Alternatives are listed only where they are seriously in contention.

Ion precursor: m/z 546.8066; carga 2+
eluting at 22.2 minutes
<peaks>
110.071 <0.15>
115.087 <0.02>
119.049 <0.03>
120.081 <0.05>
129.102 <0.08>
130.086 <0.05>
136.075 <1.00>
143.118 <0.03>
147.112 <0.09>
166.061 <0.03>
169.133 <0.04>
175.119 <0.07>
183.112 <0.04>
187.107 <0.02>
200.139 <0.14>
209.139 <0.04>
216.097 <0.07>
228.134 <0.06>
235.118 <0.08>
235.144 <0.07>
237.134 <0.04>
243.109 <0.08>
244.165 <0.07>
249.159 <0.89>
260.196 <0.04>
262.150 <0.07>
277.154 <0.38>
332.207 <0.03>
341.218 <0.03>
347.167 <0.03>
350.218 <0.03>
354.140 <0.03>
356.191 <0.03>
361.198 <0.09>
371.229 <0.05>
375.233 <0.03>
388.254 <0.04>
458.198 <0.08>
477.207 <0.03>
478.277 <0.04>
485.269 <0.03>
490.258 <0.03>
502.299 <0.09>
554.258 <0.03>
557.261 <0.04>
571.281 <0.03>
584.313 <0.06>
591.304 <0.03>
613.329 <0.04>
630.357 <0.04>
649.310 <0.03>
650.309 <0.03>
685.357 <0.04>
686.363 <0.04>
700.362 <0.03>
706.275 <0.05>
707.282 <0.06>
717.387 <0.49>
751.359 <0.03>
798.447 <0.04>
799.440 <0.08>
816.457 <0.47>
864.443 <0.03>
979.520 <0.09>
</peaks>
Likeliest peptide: LYVSQNQLK
Certainty: confident
Lower-ranked matches: -
Modifications: none; Molecular formula: C49H81N13O15; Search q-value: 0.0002; Measured neutral mass: 1091.599 Da; Residues whose order the peaks leave open: none
Annotation:
129.102  y1-18
130.086  y1-17
136.075  immonium Y
147.112  y1
187.107  int VS
216.097  int SQ
243.109  int QN
249.159  a2
260.196  y2
277.154  b2
356.191  int NQL
371.229  y3-17
388.254  y3
458.198  int SQNQ
485.269  y4-17
490.258  y8^2
502.299  y4
613.329  y5-17
630.357  y5
700.362  y6-17
717.387  y6
798.447  y7-18
816.457  y7
979.520  y8

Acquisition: Proteolysis was carried out with trypsin. Fragmentation was carried out by HCD, with Q Exactive as the instrument.